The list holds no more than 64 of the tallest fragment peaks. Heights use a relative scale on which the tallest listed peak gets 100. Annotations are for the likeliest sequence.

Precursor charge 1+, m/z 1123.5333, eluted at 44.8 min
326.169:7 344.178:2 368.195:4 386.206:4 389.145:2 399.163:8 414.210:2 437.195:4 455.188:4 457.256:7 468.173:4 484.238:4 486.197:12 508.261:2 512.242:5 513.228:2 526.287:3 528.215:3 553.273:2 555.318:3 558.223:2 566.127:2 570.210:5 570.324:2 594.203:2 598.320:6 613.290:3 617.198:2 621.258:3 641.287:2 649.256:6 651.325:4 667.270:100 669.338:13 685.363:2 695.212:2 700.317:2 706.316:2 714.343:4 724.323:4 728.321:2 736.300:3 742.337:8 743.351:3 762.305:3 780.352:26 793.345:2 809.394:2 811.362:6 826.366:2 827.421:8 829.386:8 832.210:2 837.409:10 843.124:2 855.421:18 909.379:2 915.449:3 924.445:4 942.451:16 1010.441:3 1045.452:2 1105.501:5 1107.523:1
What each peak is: 326.169 int. LPD; 344.178 b3; 389.145 int. DWS; 399.163 int. PDW; 455.188 y3; 457.256 b4; 486.197 int. PDWS; 512.242 int. LPDW; 570.210 y4; 649.256 y5-H2O; 651.325 b6-H2O; 667.270 y5; 669.338 b6; 780.352 y6; 827.421 a7; 837.409 b7-H2O; 855.421 b7; 909.379 y7; 924.445 b8-H2O; 942.451 b8; 1010.441 y8; 1105.501 precursor-H2O
Candidate: LTELPDWSY, probability 0.99
Molecular formula: C53H74N10O17
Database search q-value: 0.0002
Protein match: Large ribosomal subunit protein mL52 (MRPL52, Q86TS9)
Location: 43-51
Neutral mass: 1122.526 Da

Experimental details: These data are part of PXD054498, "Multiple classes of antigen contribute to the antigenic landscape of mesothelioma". The biological source of the sample is Homo sapiens. Sample details: material: pleural effusion cells; clinical group: epithelioid malignant pleural mesothelioma; extract: HLA class I peptides (W6/32 immunoprecipitation). The experiment did not involve protease digestion of the sample. Source instrument: Bruker Daltonics timsTOF series.